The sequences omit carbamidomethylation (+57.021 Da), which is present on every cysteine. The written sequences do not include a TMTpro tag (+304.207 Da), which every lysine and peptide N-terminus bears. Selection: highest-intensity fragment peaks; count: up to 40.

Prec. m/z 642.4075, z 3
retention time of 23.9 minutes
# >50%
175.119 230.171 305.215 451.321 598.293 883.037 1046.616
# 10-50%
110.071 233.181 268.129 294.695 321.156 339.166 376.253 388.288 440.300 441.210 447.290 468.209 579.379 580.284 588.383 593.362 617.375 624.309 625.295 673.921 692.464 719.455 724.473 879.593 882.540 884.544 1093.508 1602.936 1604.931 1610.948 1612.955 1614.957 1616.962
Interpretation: AAKPEQIQK (prob. 99%)
Elemental formula: C68[13C]21H152N16[15N]6O23 | Error: +4.1 ppm | Matched intensity: 35% | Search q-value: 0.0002 | Protein: Serine/threonine-protein kinase VRK1 (VRK1, Q99986) | Position in protein: 90-98 | Neutral mass: 1924.201 Da | Order not shown by the fragments: P4-Q6
Peak labels:
y(1) 451.321
y(2) 579.379
y(3) 692.464
y(6) 1046.616
b(1) 376.253
b(2) 447.290
b(3) 879.593
b(3)++ 440.300
b(6)++ 617.375
b(7)++ 673.921
tag ion 305.215

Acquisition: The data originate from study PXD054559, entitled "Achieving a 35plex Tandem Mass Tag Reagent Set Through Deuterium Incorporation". Species: Homo sapiens. The sample: material: cells. Proteins were proteolysed with trypsin. Dissociation method: HCD.